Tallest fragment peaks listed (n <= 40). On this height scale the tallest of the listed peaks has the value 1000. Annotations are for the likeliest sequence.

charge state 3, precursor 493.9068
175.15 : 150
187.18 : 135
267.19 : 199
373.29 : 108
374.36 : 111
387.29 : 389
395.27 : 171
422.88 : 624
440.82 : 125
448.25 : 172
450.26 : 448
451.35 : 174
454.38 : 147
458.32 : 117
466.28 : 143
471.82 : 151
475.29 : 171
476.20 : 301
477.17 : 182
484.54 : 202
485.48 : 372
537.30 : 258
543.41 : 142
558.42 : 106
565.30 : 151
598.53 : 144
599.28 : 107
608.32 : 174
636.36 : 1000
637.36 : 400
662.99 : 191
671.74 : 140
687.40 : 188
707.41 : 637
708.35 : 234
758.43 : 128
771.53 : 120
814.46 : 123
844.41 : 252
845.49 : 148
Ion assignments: 175.15 is y1, 267.19 is b2, 387.29 is b7^2+, 395.27 is b3, 422.88 is y8^2+ or b8^2+, 448.25 is b4-H2O, 450.26 is y4, 451.35 is y4 13C, 458.32 is b9^2+, 466.28 is b4, 537.30 is b5, 543.41 is y11^2+, 565.30 is y5, 598.53 is y12-H2O^2+, 608.32 is a6, 636.36 is y6 or b6, 662.99 is y13-H2O^2+, 671.74 is y13^2+, 707.41 is y7, 708.35 is y7 13C, 844.41 is y8 or b8
Candidate: HEQAAVHAADGFAR
Conf.: 99%
Chemical formula: C63H94N22O20
Calculated mass: 1478.7015 Da
Precursor mass error: -2.0 ppm
Intensity explained: 64%
Backbone bonds with an ion: 9 of 13
Precursor neutral mass: 1478.699 Da

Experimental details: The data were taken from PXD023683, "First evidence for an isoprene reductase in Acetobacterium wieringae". Sample details: organism: enrichment culture (Acetobacterium wieringae and Comamonas sp.); material: cells; medium: H2/bicarbonate minimal medium; treatment: no isoprene; time: 10 days. Proteins were subjected to digestion with trypsin. Instrument used: Orbitrap Fusion Lumos. Fragmentation used: HCD. Fragment m/z values are accurate only to about 0.5.